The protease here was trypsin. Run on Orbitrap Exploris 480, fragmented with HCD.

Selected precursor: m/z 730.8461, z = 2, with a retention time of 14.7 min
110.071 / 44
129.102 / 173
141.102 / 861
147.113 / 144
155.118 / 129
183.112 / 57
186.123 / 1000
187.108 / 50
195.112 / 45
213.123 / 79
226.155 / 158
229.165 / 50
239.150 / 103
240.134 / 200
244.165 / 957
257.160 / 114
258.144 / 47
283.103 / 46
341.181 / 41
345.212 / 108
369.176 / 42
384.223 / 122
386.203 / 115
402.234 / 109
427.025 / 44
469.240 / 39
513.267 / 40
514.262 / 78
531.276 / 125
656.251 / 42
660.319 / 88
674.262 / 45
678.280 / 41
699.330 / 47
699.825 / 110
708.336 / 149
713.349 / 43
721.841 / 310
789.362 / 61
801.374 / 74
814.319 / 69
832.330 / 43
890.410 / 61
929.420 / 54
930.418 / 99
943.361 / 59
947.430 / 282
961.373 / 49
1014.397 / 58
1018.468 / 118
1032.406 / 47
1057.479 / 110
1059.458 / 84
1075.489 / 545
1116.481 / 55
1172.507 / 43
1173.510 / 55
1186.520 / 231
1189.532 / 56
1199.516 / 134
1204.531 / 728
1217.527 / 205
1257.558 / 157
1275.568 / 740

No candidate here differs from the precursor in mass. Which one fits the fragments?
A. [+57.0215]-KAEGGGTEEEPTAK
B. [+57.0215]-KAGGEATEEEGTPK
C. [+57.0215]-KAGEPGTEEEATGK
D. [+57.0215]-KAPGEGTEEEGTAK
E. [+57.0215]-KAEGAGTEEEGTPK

Choice E ([+57.0215]-KAEGAGTEEEGTPK).

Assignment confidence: probable, 85%
Assignments: 129.102 (y(1)-H2O), 147.113 (y(1)), 186.123 (b(1)), 226.155 (y(2)-H2O), 229.165 (a(2)), 239.150 (b(2)-H2O), 240.134 (b(2)-NH3), 244.165 (y(2)), 257.160 (b(2)), 345.212 (y(3)), 369.176 (b(3)-NH3), 384.223 (y(4)-H2O), 386.203 (b(3)), 402.234 (y(4)), 513.267 (y(5)-H2O), 514.262 (b(5)), 531.276 (y(5)), 660.319 (y(6)), 721.841 (parent-H2O^2), 789.362 (y(7)), 801.374 (b(8)), 890.410 (y(8)), 929.420 (y(9)-H2O), 930.418 (b(9)), 947.430 (y(9)), 1018.468 (y(10)), 1057.479 (y(11)-H2O), 1059.458 (b(10)), 1075.489 (y(11)), 1116.481 (b(11)), 1186.520 (y(12)-H2O), 1189.532 (a(12)), 1199.516 (b(12)-H2O), 1204.531 (y(12)), 1217.527 (b(12)), 1257.558 (y(13)-H2O), 1275.568 (y(13))